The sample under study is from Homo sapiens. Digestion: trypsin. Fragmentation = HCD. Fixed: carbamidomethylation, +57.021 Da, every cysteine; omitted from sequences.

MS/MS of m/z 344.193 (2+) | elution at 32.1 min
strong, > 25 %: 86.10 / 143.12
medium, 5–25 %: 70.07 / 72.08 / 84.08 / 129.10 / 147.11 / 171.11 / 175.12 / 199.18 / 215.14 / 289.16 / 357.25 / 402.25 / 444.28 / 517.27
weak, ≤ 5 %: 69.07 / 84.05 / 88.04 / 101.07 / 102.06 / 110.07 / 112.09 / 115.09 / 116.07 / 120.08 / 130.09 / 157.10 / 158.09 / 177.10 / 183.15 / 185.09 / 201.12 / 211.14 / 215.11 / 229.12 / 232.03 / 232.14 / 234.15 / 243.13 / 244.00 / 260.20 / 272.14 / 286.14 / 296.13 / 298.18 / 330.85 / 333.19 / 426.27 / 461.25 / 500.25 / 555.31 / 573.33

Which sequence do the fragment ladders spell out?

Neutral precursor mass: 686.371 Da, from m/z 344.193 at charge 2+.

y fragments, read from the C-terminus, starting with one water and one proton (19.018):
y1 175.12: +156.10 = R
y2 232.14: +57.02 = G
y3 289.16: +57.02 = G
y4 402.25: +113.09 = L/I
y5 517.27: +115.02 = D
How far from the last y ion to MH+? 170.11 = maybe A + V, or G + L/I; order not shown

The b-ion series, read from the N-terminus, with a start of 1.007 (one proton):
b2 171.11: +170.10 = maybe A + V, or G + L/I; order not shown
b3 286.14: +115.03 = D

Partial sequence: <170.10>DLGGR. L is written for L/I.

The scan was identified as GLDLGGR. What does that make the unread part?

170.10: GL, 170.106 by calculation
Its calculated mass is 686.371 Da, and the precursor gives 686.371.

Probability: 98%
Fragment assignments:
mz,ion
175.12,y1
232.14,y2
289.16,y3
402.25,y4
517.27,y5
171.11,b2
286.14,b3
158.09,y1-NH3
215.11,y2-NH3
272.14,y3-NH3
500.25,y5-NH3
143.12,a2
201.12,int LD-CO
229.12,int LD
86.10,imm. L/I
88.04,imm. D
112.09,imm. R-NH3